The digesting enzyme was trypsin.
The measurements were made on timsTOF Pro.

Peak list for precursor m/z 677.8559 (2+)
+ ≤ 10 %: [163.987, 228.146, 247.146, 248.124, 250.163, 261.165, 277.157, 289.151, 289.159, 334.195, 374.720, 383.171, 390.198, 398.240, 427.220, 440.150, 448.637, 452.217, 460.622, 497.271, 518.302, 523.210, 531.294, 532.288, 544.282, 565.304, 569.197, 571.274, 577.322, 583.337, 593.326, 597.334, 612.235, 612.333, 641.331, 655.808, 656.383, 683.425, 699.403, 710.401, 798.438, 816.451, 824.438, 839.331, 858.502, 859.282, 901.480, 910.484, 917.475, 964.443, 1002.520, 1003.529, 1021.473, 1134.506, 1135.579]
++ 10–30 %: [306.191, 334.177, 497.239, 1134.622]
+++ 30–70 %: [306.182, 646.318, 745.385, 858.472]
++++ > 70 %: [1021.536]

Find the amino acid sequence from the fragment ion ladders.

The neutral mass is 1353.697 Da for the 2+ precursor at m/z 677.8559.

y series, C-terminal residue first, counted from water plus a proton (19.018):
y ion 531.294: +512.276 = residues left unassigned
y ion 646.318: +115.024 = D
y ion 745.385: +99.067 = V
y ion 858.472: +113.087 = L/I
y ion 1021.536: +163.064 = Y
y ion 1134.622: +113.086 = L/I
What is left from the last y ion to MH+: 220.08 = Y with the terminal +57.02

b ions: N-terminus first, starting mass one proton (1.007):
b ion 334.177: +333.170 = residues left unassigned
b ion 497.239: +163.062 = Y

Result: (+57.02)-YLYLVD{512.276}, incomplete where a mass is shown. Mass does not tell L from I, so L stands for either.

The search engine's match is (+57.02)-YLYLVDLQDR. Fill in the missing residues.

- LQDR: calculated 512.271, observed 512.276
Calculated mass 1353.693 Da; observed 1353.697 Da.

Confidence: good, 85%
Annotated peaks: 277.157 is int LY; 306.182 is a2; 334.177 is b2; 497.239 is b3; 531.294 is y4; 646.318 is y5; 745.385 is y6; 858.472 is y7; 1003.529 is y8-H2O; 1021.536 is y8; 1134.622 is y9